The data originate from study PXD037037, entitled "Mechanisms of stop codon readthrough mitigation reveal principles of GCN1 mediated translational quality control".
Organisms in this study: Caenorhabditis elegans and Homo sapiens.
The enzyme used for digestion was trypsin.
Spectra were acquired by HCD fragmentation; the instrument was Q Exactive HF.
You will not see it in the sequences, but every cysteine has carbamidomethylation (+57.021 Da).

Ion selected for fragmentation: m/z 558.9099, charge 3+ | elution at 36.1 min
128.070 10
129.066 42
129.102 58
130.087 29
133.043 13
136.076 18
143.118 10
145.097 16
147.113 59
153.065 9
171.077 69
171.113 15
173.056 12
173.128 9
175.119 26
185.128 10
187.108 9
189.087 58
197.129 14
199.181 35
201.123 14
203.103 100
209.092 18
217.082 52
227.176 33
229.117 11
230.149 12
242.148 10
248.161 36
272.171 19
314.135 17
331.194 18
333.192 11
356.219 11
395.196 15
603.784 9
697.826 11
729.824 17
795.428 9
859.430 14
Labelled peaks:
y1 +K 147.113
y2 +T 248.161
y3 +M(ox) 395.196
y7 859.430
y12(2+) 729.824
b2 +TD 217.082
y1-18 129.102
y1-17 130.087
y2-18 230.149
y7-64 795.428
y12-64(2+) 697.826
a2 189.087
imm C(cam) 133.043
imm Y 136.076
Possible identities:
  TDSTCNHSTYIM(ox)TK - fairly high, 90%
Molecular formula: C67H107N19O27S2 | Calculated monoisotopic mass: 1673.7025 Da | Explained intensity: 42% | Cleavages seen: 5 of 13